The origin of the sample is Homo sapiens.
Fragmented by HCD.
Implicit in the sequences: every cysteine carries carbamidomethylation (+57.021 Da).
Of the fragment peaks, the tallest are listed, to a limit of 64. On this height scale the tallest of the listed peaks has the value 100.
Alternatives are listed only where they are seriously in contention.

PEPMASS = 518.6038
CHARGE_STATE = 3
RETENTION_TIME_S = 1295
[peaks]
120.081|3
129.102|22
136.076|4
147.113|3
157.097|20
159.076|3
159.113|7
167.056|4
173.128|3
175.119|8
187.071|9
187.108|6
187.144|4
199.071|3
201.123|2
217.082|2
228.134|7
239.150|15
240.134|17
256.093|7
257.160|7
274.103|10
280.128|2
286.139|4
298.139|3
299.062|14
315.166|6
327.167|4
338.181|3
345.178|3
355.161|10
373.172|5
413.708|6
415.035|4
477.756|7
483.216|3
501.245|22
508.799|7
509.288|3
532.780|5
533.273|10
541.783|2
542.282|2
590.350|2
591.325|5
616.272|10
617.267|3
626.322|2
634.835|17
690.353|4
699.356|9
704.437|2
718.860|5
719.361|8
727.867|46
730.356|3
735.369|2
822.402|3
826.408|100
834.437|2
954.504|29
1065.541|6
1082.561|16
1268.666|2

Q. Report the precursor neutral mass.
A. 1552.790 Da, obtained as 3 × (m/z − 1.00728).

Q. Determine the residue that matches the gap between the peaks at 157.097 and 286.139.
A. For a gap of 129.042, the match is glutamate (E), with residue mass 129.043.

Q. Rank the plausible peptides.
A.
* VGESVQKPLDYYR [99%]

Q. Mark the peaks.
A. 826.408 = y6, 727.867 = y12^2+, 954.504 = y7, 501.245 = y3, 129.102 = a2, 157.097 = b2, 634.835 = y10^2+, 1082.561 = y8, 274.103 = internal GES, 355.161 = b4-H2O, 533.273 = y8-NH3^2+, 616.272 = y4, 187.071 = internal GE, 699.356 = y11^2+, 719.361 = y12-NH3^2+, 175.119 = y1, 477.756 = y7^2+, 256.093 = internal GES-H2O, 257.160 = internal QK, 159.113 = internal SV-CO, 228.134 = internal VQ, 413.708 = y6^2+, 187.108 = internal SV, 1065.541 = y8-NH3, 315.166 = internal SVQ, 373.172 = b4, 532.780 = y8-H2O^2+, 718.860 = y12-H2O^2+, 286.139 = b3, 136.076 = Imm-Y, 159.076 = internal GE-CO, 199.071 = internal ES-H2O, 345.178 = a4, 338.181 = y2, 542.282 = y8^2+ M+1, 626.322 = y10-NH3^2+, 1268.666 = y10, 217.082 = internal ES, 541.783 = y8^2+

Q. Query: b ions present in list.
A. b2, b3 and b4.

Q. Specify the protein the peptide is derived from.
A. UDP-glucose 4-epimerase (GALE, Q14376), residues 94 to 106.

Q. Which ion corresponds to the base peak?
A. The identity of the m/z 826.408 peak is y6: the last 6 residues (PLDYYR), charge 1+.